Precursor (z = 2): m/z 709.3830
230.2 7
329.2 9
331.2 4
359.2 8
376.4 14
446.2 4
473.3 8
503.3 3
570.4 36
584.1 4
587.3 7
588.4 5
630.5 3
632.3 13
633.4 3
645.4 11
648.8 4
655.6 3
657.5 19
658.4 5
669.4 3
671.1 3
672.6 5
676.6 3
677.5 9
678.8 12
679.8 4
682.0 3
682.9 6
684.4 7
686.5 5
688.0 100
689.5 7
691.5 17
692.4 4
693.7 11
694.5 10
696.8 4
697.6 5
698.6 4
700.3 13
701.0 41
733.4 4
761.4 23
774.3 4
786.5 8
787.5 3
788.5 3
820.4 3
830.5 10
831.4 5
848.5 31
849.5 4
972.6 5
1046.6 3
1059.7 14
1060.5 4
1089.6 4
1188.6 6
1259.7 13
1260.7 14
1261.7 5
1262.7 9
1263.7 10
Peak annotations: 376.4 = y1, 473.3 = y2, 570.4 = y3, 657.5 = y4, 329.2 = y4²⁺, 786.5 = y5, 972.6 = y7, 1059.7 = y8, 359.2 = b1, 446.2 = b2, 503.3 = b3, 632.3 = b4, 761.4 = b5, 848.5 = b6, 830.5 = b6-H2O, 331.2 = a1, 733.4 = a5, 820.4 = a6, 700.3 = parent-H2O²⁺, 633.4 = b4 M+1, 658.4 = y4 M+1, 787.5 = y5 M+1, 831.4 = b6-H2O M+1, 849.5 = b6 M+1, 1060.5 = y8 M+1
Candidate peptides: {"(+229.16)-ESGEESPPK(+229.16)": "near certain, 99%"}
Modified residues: a TMT 6/10/11-plex tag on the N-terminus and a TMT 6/10/11-plex tag on K9 | Mass error: +0.9 ppm | Share of listed intensity explained: 40% | Cleavages seen: 8 of 8 | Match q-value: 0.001 | Source protein: Specifically androgen-regulated gene protein (Sarg, Q8BI29) | Position in protein: 212-220 | Residues whose order the peaks leave open: none

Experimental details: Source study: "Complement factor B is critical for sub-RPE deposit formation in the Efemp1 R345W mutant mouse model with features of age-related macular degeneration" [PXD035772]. Sample species: Mus musculus. The proteins had been digested by trypsin. The peptide ions were fragmented by CID; the mass spectrometer was Orbitrap Fusion Lumos. Fragment masses are of low resolution, good to about 0.5 m/z.